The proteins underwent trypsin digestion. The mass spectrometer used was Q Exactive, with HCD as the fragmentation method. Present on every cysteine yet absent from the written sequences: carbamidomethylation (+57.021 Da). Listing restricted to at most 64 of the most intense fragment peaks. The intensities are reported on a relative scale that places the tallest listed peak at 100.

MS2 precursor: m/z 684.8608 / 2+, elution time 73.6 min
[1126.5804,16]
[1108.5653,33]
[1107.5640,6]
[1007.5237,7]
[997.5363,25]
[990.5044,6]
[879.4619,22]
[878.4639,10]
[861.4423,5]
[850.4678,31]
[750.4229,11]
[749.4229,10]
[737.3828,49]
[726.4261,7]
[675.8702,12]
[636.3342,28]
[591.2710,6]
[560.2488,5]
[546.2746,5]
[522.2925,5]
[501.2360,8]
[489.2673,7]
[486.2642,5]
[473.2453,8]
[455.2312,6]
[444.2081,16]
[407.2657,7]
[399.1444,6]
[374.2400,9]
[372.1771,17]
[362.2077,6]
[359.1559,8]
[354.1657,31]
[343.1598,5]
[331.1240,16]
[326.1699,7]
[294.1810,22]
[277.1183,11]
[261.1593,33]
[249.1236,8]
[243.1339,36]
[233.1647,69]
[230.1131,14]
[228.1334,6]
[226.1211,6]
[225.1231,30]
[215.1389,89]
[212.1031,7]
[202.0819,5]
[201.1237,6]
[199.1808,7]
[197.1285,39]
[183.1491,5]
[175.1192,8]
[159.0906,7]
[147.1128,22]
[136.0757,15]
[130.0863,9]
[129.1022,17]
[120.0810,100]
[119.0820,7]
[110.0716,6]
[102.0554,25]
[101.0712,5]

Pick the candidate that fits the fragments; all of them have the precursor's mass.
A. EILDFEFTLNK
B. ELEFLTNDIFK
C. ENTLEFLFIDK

ELEFLTNDIFK, choice B.

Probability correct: 90%
Fragment matches: a1 102.0554, immonium F 120.0810, y1-H2O 129.1022, y1-NH3 130.0863, y1 147.1128, a2 215.1389, b2-H2O 225.1231, int. FL-CO 233.1647, b2 243.1339, int. EF-CO 249.1236, int. FL 261.1593, int. EF 277.1183, y2 294.1810, int. TND 331.1240, int. NDI 343.1598, b3-H2O 354.1657, int. FLT 362.2077, b3 372.1771, y3 407.2657, int. LTND 444.2081, b4-H2O 501.2360, y4 522.2925, y5 636.3342, y6 737.3828, y7 850.4678, y8 997.5363, y9-H2O 1108.5653, y9 1126.5804